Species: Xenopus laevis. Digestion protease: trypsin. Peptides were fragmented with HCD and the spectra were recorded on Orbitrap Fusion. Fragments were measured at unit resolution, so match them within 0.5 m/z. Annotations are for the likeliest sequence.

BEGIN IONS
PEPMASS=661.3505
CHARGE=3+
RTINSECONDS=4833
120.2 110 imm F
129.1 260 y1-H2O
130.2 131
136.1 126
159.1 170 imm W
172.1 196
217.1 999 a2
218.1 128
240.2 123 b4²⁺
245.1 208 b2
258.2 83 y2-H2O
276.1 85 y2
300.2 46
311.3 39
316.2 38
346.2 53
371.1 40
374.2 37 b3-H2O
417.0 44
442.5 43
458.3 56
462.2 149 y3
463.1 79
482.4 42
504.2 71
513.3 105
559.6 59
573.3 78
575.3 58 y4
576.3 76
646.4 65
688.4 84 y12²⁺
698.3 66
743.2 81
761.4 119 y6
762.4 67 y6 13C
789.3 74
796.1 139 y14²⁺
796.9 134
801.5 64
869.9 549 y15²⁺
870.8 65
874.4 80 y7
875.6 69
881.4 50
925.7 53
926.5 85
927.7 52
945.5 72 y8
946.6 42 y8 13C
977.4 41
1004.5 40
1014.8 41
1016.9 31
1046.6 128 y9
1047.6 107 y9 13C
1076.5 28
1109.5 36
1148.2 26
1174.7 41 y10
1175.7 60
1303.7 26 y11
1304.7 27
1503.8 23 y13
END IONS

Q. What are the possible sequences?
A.
1. MIFSEAEKTAIVSLWEK (confidence 99%)

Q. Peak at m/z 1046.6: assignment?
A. m/z 1046.6 is due to y9, that is, the last 9 residues (TAIVSLWEK), charge 1+.